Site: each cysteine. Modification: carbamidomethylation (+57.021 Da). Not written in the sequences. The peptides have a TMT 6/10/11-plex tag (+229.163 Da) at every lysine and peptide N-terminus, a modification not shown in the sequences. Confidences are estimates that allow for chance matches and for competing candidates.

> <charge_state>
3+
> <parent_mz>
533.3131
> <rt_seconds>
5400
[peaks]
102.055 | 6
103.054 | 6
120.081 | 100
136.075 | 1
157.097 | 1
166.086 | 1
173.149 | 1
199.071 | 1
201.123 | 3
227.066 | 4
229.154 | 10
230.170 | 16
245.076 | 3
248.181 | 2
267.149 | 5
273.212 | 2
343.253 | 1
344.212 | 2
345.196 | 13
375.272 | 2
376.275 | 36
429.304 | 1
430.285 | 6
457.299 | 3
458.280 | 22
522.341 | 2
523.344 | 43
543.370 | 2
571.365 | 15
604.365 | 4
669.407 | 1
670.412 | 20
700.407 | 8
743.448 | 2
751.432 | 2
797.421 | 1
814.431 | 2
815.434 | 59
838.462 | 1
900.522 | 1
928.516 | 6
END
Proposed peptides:
  DIIEDIFFK [firm]
Modified residues: only the fixed ones
Elemental formula: C71[13C]8H122N12[15N]2O20
Calculated monoisotopic mass: 1596.9169 Da
Cleavages seen: 8 of 8
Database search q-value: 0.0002
Source protein: trypsin (habp2, A0A669DNA3)
Annotated peaks:
- 120.081: Imm-F
- 815.434: b5+
- 523.344: y2+
- 376.275: y1+
- 458.280: b2+
- 670.412: y3+
- 230.170: cleaved tag
- 571.365: b3+
- 345.196: b1+
- 700.407: b4+
- 430.285: a2+
- 928.516: b6+
- 102.055: Imm-E
- 227.066: internal-ED-H2O
- 245.076: internal-ED
- 543.370: a3+
- 900.522: a6+
- 797.421: b5-H2O+

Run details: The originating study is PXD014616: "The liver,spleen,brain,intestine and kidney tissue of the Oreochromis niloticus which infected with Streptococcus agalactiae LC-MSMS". The origin of the sample is Oreochromis niloticus niloticus. Experimental condition: fraction: 10. Proteins were digested with trypsin. Instrument and fragmentation method: Q Exactive, HCD.